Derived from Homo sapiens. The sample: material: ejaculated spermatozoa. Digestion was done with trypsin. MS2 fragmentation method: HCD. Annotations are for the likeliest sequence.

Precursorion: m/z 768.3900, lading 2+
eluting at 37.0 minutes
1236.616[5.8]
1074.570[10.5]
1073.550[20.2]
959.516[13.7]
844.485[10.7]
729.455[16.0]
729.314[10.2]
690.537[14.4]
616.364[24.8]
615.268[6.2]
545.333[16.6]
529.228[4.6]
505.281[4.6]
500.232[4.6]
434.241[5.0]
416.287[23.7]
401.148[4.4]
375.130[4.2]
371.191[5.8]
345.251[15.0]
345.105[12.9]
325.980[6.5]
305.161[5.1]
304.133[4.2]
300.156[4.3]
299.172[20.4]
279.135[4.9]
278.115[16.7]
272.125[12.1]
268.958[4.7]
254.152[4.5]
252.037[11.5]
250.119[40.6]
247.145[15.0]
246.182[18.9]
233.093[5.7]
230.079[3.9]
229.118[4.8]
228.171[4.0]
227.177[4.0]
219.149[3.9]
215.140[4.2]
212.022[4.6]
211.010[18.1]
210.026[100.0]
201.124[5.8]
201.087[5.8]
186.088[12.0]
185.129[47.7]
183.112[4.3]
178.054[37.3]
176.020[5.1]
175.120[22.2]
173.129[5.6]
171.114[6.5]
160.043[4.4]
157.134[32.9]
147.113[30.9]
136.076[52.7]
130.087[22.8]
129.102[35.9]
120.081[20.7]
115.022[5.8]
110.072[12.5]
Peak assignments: 147.113 = y1, 246.182 = y2, 345.251 = y3, 416.287 = y4, 545.333 = y5, 616.364 = y6, 729.455 = y7, 844.485 = y8, 959.516 = y9, 1073.550 = y10, 1236.616 = y11, 185.129 = b2, 299.172 = b3, 129.102 = y1-H2O, 130.087 = y1-NH3, 228.171 = y2-H2O, 157.134 = a2, 171.114 = int AV, 186.088 = int AN, 201.087 = int AE, 201.124 = int DL-CO, 229.118 = int DL, 230.079 = int ND, 250.119 = int NY-CO, 272.125 = int AEA, 278.115 = int NY, 300.156 = int DLA, 345.105 = int NDD, 371.191 = int AEAV, 136.076 = Imm-Y
Proposed sequence: LANYNDDLAEAVVK at M+1 (probable)
Calculated monoisotopic mass: 1533.7675 Da
Bonds covered: 12 of 13
Protein match: Sperm-associated antigen 6 (SPAG6, O75602)
Taxon: Homo sapiens
Neutral mass: 1534.765 Da (M+1 peak)